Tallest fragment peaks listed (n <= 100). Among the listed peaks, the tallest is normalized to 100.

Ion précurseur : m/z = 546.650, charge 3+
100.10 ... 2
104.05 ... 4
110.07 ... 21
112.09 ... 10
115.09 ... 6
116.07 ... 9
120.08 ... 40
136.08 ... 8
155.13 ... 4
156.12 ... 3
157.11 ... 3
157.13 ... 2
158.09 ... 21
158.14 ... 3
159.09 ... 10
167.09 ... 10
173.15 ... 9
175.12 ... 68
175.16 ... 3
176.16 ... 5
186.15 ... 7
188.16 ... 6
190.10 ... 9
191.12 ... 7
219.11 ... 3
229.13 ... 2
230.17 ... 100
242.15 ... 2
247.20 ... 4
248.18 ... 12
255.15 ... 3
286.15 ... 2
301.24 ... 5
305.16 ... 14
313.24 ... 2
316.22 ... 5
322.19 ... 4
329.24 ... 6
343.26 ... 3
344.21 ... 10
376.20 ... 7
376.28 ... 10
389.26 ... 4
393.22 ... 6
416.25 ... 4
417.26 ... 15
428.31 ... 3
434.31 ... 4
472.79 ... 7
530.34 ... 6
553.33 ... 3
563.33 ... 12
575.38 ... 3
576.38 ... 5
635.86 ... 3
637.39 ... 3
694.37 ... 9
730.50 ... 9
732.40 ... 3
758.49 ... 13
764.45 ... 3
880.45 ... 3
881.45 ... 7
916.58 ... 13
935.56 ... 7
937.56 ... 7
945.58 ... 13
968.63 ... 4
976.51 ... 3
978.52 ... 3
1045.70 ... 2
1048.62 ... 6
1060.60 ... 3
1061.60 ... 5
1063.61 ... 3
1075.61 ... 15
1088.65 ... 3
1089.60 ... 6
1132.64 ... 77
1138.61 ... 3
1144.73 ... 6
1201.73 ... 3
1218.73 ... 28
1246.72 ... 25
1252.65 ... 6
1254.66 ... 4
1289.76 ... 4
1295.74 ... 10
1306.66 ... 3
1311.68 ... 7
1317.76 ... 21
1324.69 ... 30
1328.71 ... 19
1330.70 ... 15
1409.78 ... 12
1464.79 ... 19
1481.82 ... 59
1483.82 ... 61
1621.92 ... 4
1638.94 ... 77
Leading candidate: [TMT6plex]-NGK[TMT6plex]WMGIAFR
Estimated probability: 0.99
Competing matches: nothing close
PTMs: a TMT 6/10/11-plex tag on the N-terminus and a TMT 6/10/11-plex tag on K3
Theoretical neutral mass: 1636.9277 Da
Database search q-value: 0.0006
Source protein: Heterogeneous nuclear ribonucleoprotein U-like protein 1 (HNRNPUL1, Q9BUJ2)
Species: Homo sapiens
Observed mass: 1636.928 Da
Order not shown by the fragments: G2-K3
Peak labels: 175.12 (y1), 322.19 (y2), 393.22 (y3), 563.33 (y5), 694.37 (y6), 880.45 (y7), 344.21 (b1), 758.49 (b3), 472.79 (b4 2+), 1075.61 (b5), 1132.64 (b6), 157.11 (y1-H2O), 158.09 (y1-NH3), 305.16 (y2-NH3), 376.20 (y3-NH3), 316.22 (a1), 730.50 (a3), 242.15 (int(GIA)), 732.40 (int(GK[TMT6plex]WM)), 104.05 (immonium M), 112.09 (immonium R-NH3), 120.08 (immonium F), 159.09 (immonium W), 230.17 (cleaved tag)

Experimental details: The biological source of the sample is Homo sapiens. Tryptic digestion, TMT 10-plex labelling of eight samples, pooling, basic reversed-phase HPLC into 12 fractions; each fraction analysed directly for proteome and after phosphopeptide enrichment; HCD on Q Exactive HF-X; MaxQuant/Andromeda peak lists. Recorded for this sample: strain: iPSC line with NKX2-1 GFP and SFTPC tdTomato reporters; material: iPSC-derived alveolar epithelial type 2 cells; genotype: doxycycline-inducible KRAS G12D in AAVS1; extract: whole proteome; tmt mix: doxycycline vs vehicle. The peptides result from digestion with trypsin. Analysis was carried out on Q Exactive HF-X. Multiply charged fragments may be listed at their singly charged m/z, since the data were charge-deconvoluted.